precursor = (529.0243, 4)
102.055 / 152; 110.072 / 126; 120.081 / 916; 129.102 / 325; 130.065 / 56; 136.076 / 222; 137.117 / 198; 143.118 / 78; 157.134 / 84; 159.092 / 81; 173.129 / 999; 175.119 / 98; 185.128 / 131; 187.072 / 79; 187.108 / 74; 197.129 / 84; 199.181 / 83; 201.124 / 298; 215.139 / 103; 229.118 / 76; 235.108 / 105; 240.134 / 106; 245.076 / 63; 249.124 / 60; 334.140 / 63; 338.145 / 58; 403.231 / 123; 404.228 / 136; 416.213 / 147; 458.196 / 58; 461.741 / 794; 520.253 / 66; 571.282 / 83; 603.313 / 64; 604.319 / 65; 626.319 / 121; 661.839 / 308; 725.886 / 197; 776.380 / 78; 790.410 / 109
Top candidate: SLADFEKALTDYRAELRD, 90%
PTMs: none
Formula: C92H145N25O32
Precursor mass error: +9.1 ppm
Backbone bonds with an ion: 8 of 17
Source protein: 26S proteasome non-ATPase regulatory subunit 11 (PSMD11, O00231)
Precursor neutral mass: 2112.068 Da
Order not shown by the fragments: S1-L2, A3-F5, L9-D11, Y12-R13, A14-E15, L16-D18
Annotated peaks: imm E at 102.055, imm F at 120.081, imm Y at 136.076, int LA-CO at 157.134, a2+ at 173.129, int LA at 185.128, int AD at 187.072, int LT-H2O at 197.129, b2+ at 201.124, int LT at 215.139, int ADF at 334.140, y3+ at 403.231, y7++ at 461.741, int YRAE at 520.253, y5+ at 603.313, y10++ at 626.319, y11++ at 661.839, y12++ at 725.886, y13++ at 790.410

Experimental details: The sample was taken from Homo sapiens. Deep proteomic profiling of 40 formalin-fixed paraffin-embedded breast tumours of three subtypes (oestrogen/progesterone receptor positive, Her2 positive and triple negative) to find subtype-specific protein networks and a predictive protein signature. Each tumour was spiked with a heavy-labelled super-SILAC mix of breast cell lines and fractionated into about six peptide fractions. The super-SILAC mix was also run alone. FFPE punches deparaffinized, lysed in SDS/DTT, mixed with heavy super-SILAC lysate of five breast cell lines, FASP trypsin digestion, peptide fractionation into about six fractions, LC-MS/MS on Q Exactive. Which fragmentation method? HCD.